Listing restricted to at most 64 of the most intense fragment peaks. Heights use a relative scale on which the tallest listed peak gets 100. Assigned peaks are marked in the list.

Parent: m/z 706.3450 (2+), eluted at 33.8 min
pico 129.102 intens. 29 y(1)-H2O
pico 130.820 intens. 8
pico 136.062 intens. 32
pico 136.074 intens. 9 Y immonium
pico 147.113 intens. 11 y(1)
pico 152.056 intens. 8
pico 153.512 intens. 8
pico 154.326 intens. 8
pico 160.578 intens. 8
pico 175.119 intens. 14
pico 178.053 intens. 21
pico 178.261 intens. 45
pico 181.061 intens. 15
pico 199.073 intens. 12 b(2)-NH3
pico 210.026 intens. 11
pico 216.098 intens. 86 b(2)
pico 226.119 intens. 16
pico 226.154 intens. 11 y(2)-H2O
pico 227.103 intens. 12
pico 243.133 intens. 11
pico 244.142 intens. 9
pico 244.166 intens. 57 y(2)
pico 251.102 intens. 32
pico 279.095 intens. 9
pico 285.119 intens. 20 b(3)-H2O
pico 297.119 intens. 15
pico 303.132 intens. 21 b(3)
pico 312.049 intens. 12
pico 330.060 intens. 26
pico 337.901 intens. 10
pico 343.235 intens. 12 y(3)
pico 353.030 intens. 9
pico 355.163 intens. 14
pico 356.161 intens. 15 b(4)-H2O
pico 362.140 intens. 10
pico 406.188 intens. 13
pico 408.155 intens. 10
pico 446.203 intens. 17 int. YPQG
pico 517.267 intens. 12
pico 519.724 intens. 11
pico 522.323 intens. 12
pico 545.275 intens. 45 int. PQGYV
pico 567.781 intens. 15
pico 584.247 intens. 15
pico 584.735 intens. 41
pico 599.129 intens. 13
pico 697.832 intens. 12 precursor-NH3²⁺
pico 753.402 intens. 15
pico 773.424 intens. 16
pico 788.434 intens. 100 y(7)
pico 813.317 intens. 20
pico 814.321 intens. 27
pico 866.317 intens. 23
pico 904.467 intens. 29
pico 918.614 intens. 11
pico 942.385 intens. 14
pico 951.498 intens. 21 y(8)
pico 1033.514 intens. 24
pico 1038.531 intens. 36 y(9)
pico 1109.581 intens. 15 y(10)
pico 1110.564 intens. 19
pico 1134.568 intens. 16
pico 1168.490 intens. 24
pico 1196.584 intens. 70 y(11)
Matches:
#1 SQSASYPQGYVPK - very high, 99%
Modifications: none
Elemental formula: C63H94N16O21
Monoisotopic mass: 1410.6779 Da
Precursor error: -1.8 ppm
Source protein: Large ribosomal subunit protein bL21m (Mrpl21, Q9D1N9)
Location: 45-57
Observed mass: 1410.675 Da

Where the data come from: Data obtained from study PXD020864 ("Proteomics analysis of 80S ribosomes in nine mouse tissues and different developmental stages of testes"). The sample was taken from Mus musculus. For digestion, trypsin was used. The mass spectrometer used was Orbitrap Fusion Lumos, with HCD as the fragmentation method.